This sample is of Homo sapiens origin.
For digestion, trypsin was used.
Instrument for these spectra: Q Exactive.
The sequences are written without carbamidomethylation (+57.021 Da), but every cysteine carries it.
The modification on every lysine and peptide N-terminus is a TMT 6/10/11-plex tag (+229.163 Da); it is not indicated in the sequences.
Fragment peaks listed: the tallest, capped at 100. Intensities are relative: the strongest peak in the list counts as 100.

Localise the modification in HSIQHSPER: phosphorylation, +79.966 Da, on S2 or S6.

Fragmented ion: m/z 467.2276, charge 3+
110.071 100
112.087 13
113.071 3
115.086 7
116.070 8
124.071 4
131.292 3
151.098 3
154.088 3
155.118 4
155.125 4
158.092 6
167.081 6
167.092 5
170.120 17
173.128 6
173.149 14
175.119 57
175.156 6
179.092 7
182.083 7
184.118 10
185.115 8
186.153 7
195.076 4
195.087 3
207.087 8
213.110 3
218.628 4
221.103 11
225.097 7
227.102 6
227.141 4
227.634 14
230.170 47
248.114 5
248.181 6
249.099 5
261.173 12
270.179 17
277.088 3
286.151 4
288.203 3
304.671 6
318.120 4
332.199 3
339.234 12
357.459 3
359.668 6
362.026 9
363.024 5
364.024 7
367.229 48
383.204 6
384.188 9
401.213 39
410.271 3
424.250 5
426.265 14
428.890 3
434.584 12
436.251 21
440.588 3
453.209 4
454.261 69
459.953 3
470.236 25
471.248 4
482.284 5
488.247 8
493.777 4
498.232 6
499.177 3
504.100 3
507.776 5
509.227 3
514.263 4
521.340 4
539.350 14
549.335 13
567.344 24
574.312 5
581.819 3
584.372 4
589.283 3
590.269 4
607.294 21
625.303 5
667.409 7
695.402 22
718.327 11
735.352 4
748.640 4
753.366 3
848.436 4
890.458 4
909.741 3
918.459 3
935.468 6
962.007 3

Take b2 at 454.261, b3 at 567.344 and b4 at 695.402: this evidence fits S6 and not S2. The site is S6: HSIQHS[Phospho]PER.

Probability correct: 99%
Fragment ions: [(110.071, "imm(H)"), (112.087, "imm(R-NH3)"), (158.092, "y1-NH3"), (175.119, "y1"), (184.118, "b1²⁺"), (218.628, "b2-H2O²⁺"), (227.102, "internal PE"), (227.634, "b2²⁺"), (230.170, "intact tag"), (286.151, "y2-H2O"), (339.234, "a1"), (367.229, "b1"), (383.204, "y3-H2O"), (384.188, "y3-NH3"), (401.213, "y3"), (426.265, "a2"), (436.251, "b2-H2O"), (454.261, "b2"), (470.236, "y4-H3PO4"), (539.350, "a3"), (549.335, "b3-H2O"), (567.344, "b3"), (607.294, "y5-H3PO4"), (667.409, "a4"), (695.402, "b4"), (735.352, "y6-H3PO4"), (848.436, "y7-H3PO4"), (935.468, "y8-H3PO4")]